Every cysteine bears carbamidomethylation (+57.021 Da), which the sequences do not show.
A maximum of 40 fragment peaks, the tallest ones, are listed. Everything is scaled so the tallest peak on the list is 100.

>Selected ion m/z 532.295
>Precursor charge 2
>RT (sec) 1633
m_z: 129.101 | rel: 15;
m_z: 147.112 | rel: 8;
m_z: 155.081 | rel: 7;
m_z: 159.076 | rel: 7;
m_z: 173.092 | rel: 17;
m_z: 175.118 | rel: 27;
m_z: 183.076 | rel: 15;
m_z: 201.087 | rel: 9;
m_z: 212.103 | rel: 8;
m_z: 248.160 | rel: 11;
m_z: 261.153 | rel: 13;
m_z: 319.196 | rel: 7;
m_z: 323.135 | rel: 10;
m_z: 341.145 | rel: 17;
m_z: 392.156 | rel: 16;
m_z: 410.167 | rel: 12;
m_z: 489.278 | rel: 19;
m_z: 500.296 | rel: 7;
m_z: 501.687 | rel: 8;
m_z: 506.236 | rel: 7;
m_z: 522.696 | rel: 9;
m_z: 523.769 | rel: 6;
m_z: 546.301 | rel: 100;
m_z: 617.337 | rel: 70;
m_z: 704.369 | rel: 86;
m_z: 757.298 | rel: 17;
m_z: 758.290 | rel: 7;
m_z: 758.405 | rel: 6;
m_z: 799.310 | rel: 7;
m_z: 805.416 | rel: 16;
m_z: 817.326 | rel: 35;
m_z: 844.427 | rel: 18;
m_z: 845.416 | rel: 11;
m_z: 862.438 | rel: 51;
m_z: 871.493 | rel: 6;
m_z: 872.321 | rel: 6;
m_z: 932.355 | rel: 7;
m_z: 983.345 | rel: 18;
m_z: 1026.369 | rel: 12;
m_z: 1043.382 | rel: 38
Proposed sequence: KLEM(ox)AVQTK
Match confidence: 90%
Alternatives: none
Share of listed intensity explained: 7%
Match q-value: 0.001
Protein match: Uncharacterized protein (g.23177, A0A1B6F2U8)
Precursor neutral mass: 1062.575 Da
Peak annotations: 129.101 y1-H2O | 248.160 y2 | 147.112 y1 | 500.296 parent-CH4SO^2+ | 871.493 y8-CH4SO | 758.405 y7-CH4SO
Likely also present: EAGTSAGGGISR, charge 2, m/z 531.76; its peaks: 175.118 y1 | 201.087 b2 | 489.278 y5 | 546.301 y6 | 617.337 y7 | 704.369 y8 | 805.416 y9 | 862.438 y10

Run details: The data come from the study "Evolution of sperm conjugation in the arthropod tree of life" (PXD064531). The sample: organism: Cuerna striata; material: spermatostyles (pooled from several males); extract: SDS-PAGE gel slice, in-gel tryptic digest; fraction: gel slice 2. The proteins were cleaved with trypsin. The data come from Orbitrap Fusion Lumos.